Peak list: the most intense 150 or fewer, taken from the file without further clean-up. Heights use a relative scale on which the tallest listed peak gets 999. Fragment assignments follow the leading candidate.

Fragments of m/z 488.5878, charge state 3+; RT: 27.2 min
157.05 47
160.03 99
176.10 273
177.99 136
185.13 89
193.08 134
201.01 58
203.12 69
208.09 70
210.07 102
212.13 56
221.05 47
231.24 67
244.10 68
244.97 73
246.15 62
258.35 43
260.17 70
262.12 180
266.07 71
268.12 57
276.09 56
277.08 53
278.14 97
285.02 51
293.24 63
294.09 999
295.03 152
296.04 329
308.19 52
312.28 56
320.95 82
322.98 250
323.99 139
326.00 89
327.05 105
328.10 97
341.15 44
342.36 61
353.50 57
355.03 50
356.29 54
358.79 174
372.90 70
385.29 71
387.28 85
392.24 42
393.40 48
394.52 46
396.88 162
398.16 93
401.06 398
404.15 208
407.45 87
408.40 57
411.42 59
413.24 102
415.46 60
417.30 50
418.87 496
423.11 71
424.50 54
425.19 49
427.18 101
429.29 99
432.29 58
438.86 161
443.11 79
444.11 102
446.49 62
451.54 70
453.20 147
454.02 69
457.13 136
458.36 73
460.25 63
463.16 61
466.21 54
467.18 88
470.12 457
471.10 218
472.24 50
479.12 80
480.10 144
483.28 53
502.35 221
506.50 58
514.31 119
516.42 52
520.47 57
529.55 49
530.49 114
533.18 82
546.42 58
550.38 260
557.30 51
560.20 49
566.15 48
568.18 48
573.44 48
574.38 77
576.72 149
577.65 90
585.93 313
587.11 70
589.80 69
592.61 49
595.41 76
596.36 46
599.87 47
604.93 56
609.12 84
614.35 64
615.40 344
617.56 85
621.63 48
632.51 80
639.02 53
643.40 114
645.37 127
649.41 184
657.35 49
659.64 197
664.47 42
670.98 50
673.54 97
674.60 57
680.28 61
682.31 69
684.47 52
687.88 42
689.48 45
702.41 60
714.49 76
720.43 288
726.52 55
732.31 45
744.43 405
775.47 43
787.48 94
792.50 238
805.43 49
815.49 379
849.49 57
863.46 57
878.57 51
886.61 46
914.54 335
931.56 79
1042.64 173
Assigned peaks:
294.09: y2
550.38: y4
649.41: y5
720.43: y6
849.49: y7
617.56: y10 2+
231.24: b2
387.28: b3
502.35: b4
615.40: b5
744.43: b6
815.49: b7
914.54: b8
1042.64: b9
585.93: b10 2+
659.64: b11 2+
Peptide candidates:
#1 TERDLEAVKQFQ - 0.99
Modifications: none
Error: -0.0 ppm
Share of listed intensity explained: 27%
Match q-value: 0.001
Precursor neutral mass: 1462.742 Da

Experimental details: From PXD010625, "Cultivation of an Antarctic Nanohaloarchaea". Sample details: run type: fraction series; organism: Candidatus Nanohaloarchaeum antarcticus with Halorubrum lacusprofundi (enrichment co-culture); material: cells (whole cell protein extract); extract: SDS-PAGE gel slice, in-gel trypsin digest; fraction: gel slice above 315 kDa. The protease used was trypsin. Data acquired on Orbitrap Fusion Lumos. Low-resolution MS/MS; allow 0.5 m/z on fragment masses.